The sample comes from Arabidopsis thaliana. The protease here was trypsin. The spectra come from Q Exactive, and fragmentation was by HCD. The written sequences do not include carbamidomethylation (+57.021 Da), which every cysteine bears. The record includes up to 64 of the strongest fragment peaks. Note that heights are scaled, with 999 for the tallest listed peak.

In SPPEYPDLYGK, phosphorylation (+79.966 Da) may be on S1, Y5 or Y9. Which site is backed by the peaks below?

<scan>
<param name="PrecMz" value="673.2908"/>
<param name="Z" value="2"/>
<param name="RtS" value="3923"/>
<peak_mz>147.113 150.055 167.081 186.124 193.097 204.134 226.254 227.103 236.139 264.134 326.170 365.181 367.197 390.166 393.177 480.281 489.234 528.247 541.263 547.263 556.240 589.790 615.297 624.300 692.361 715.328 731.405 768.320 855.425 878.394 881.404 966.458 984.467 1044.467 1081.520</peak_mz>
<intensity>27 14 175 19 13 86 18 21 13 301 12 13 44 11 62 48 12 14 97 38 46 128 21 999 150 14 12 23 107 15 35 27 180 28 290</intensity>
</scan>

The fragment evidence, y10²⁺ at 589.790, y8 at 984.467 and y9 at 1081.520, agrees with S1 but not with Y5. y6 at 692.361, y8 at 984.467 and y9 at 1081.520 can be matched with the modification on S1, but not with it on Y9. Result: site S1, S[Phospho]PPEYPDLYGK.

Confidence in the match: 99%
Peak identities: y1 at 147.113 | b2-H3PO4 at 167.081 | y2-H2O at 186.124 | y2 at 204.134 | PE internal at 227.103 | b3-H3PO4 at 264.134 | PDL internal at 326.170 | y3 at 367.197 | PEY internal at 390.166 | b4-H3PO4 at 393.177 | y4 at 480.281 | YPDL internal at 489.234 | y9²⁺ at 541.263 | b5-H3PO4 at 556.240 | y10²⁺ at 589.790 | p-H3PO4²⁺ at 624.300 | y6 at 692.361 | PEYPDL internal at 715.328 | b7-H3PO4 at 768.320 | y7 at 855.425 | b8-H3PO4 at 881.404 | y8-H2O at 966.458 | y8 at 984.467 | b9-H3PO4 at 1044.467 | y9 at 1081.520